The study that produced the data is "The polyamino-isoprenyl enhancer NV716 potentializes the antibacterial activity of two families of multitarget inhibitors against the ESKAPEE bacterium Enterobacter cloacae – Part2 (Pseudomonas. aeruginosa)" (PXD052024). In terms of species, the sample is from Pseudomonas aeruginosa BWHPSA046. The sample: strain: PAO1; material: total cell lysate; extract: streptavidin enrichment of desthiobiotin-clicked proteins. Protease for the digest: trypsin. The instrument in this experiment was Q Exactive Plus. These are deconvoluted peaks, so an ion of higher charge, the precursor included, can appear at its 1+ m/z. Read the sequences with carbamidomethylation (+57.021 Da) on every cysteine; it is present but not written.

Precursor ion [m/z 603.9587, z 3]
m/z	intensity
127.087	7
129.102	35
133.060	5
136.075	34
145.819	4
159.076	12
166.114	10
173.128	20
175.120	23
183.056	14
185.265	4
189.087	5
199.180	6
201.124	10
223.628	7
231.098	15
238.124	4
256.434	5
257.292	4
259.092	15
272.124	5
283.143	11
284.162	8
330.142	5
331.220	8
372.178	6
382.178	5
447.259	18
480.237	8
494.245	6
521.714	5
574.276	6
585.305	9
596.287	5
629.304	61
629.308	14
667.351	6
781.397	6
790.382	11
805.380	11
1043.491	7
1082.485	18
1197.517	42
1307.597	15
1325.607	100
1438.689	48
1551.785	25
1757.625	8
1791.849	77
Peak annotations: y1 at 175.120; y2 at 331.220; y2(2+) at 166.114; y3(2+) at 223.628; y9 at 1082.485; y10 at 1197.517; y11 at 1325.607; y12 at 1438.689; y12(3+) at 480.237; y13 at 1551.785; b2 at 259.092; b3 at 372.178; y6-H2O(2+) at 382.178; y11-H2O at 1307.597; b7-H2O at 781.397; a2 at 231.098; imm. Y at 136.075
Candidates:
1. EELIKDAETYGDDRR, probability 99%
PTMs: none | Calculated mass: 1808.8541 Da | Neutral mass: 1808.854 Da | Order not shown by the fragments: A7-D12